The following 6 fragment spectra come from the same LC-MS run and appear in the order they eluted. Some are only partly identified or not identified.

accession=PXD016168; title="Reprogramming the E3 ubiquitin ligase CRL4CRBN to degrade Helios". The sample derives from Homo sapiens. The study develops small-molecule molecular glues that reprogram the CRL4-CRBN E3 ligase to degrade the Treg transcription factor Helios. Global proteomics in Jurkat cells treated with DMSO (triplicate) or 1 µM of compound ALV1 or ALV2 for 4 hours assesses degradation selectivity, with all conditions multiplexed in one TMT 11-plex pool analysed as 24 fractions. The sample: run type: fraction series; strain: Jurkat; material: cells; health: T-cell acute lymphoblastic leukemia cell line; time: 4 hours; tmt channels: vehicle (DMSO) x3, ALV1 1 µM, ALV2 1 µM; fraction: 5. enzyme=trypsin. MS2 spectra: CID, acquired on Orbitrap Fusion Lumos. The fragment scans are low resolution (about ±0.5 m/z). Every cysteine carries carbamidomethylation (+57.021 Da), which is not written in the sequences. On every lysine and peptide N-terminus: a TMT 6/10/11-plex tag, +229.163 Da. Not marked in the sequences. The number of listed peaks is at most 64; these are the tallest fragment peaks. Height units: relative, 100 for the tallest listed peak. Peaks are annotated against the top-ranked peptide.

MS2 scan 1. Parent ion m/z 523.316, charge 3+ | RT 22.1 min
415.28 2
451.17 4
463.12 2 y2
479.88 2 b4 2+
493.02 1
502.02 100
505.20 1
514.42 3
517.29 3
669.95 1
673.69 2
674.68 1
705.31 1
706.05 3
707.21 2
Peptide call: IKEEM(ox)SK
Confidence: very likely, 90%
Source protein: Dedicator of cytokinesis protein 2 (DOCK2, Q92608)

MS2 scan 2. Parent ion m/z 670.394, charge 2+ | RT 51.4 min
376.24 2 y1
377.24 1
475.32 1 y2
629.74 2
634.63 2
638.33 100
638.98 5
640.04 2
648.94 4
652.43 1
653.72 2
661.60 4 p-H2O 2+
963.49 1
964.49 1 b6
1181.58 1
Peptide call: FNQM(ox)VVK
Confidence: likely, 80%
Other candidates: FCSQLVK (long shot, 5%)

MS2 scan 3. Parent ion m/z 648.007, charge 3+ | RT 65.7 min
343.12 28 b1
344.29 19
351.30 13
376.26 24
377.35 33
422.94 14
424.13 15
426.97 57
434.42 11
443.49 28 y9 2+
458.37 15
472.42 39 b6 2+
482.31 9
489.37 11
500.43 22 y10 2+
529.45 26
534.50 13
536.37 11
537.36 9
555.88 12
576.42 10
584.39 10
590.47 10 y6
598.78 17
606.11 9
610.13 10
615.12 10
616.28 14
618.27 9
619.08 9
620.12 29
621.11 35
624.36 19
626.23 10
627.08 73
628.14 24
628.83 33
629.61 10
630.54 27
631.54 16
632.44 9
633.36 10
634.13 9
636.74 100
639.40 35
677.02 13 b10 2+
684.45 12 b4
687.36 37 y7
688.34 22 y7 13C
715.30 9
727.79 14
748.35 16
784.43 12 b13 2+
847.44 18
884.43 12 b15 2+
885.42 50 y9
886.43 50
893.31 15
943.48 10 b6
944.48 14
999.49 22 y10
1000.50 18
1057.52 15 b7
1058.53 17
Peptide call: LPPM(ox)CVNPTPGGTISR
Confidence: very likely, 90%
Source protein: ATP-dependent RNA helicase DHX30 (DHX30, Q7L2E3)

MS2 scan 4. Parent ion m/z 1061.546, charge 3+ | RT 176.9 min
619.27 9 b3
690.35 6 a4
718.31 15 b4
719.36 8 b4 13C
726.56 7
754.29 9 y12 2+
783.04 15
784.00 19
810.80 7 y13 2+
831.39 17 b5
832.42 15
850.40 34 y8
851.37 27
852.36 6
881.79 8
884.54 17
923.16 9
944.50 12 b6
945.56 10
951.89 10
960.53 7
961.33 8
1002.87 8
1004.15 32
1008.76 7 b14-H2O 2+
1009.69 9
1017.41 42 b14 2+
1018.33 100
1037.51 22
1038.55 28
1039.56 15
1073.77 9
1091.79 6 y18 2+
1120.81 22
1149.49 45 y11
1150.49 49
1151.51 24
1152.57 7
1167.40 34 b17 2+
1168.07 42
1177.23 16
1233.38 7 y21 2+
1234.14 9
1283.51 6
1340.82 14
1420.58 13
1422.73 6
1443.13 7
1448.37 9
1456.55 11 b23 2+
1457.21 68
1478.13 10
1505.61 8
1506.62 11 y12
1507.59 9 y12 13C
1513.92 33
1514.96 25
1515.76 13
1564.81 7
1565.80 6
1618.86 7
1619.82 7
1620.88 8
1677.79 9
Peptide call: DCNVILGSAQEFLKPSDSFSAGEPR
Confidence: very likely, 90%
Source protein: N-alpha-acetyltransferase 38, NatC auxiliary subunit (NAA38, Q9BRA0)

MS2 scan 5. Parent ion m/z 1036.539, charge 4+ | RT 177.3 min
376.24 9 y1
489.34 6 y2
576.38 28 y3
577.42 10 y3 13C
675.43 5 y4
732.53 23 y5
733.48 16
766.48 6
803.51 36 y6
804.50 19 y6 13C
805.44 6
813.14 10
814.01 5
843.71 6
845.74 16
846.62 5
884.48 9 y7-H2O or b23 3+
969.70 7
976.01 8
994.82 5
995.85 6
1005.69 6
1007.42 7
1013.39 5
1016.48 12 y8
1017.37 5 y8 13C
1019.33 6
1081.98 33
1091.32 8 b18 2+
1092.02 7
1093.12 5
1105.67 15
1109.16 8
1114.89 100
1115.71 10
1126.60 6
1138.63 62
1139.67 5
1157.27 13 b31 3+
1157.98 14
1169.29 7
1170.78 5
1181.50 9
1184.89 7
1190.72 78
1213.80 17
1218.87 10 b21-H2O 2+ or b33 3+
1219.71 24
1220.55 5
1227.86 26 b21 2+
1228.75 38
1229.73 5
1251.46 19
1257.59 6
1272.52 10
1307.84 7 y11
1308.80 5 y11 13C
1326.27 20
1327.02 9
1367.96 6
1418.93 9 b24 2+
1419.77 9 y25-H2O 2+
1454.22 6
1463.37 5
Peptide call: LGVHPLSCHGWVLGEHGDSSVPVWSGM(ox)NVAGVSLK
Confidence: very likely, 90%
Source protein: L-lactate dehydrogenase A chain (LDHA, P00338)

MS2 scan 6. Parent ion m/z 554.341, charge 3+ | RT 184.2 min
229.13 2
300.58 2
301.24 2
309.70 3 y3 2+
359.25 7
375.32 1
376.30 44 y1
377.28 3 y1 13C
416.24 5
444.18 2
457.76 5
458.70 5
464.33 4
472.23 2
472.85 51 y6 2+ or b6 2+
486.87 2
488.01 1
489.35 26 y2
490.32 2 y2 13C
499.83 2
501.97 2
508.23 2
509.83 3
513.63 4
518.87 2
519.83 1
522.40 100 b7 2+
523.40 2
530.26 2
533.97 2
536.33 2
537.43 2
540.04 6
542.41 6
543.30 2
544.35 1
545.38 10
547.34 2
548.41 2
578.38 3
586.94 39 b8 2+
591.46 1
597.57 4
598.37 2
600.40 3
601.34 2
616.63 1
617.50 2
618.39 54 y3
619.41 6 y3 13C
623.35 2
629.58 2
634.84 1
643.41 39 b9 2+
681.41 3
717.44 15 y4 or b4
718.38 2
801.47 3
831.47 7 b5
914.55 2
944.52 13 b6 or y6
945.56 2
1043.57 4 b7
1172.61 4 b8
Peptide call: TLLCNLVEIK
Confidence: near certain, 99%
Source protein: Ubinuclein-2 (UBN2, Q6ZU65)